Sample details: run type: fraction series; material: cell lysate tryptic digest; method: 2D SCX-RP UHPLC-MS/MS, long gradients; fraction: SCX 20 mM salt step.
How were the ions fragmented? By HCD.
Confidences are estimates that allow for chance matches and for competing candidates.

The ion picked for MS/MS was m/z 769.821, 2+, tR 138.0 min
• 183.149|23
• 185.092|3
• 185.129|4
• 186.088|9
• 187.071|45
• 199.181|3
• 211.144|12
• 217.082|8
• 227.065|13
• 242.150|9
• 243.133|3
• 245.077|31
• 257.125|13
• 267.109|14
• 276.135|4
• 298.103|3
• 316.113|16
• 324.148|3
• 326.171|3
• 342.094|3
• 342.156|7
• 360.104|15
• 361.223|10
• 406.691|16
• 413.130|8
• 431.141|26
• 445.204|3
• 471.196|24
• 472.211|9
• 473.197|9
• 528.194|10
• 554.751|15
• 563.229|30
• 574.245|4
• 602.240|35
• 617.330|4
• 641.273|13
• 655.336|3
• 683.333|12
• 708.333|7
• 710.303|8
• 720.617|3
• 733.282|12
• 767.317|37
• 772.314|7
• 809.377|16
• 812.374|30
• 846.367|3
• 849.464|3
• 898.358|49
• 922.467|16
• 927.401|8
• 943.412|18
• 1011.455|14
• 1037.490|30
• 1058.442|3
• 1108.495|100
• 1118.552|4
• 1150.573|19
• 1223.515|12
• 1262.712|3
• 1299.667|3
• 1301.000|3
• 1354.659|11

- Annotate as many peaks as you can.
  {"int PI-CO": 183.149, "b2": 187.071, "int PI": 211.144, "int DE-CO": 217.082, "int DE-H2O": 227.065, "int DE": 245.077, "int HQ(+0.98)": 267.109, "b3-H2O": 298.103, "b3": 316.113, "int DPI": 326.171, "int DED-H2O": 342.094, "int GFH": 342.156, "int DED": 360.104, "b4-H2O": 413.130, "b4": 431.141, "int GFHQ(+0.98)": 471.196, "int MGFH": 473.197, "b5": 528.194, "y9++": 554.751, "y4": 563.229, "b6": 641.273, "int PIMGFH": 683.333, "y5": 710.303, "y6": 767.317, "b7": 772.314, "y7": 898.358, "y9": 1108.495, "y10": 1223.515}

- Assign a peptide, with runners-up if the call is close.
  1. ADEDPIMGFHQ(+0.98)MF, probability 99%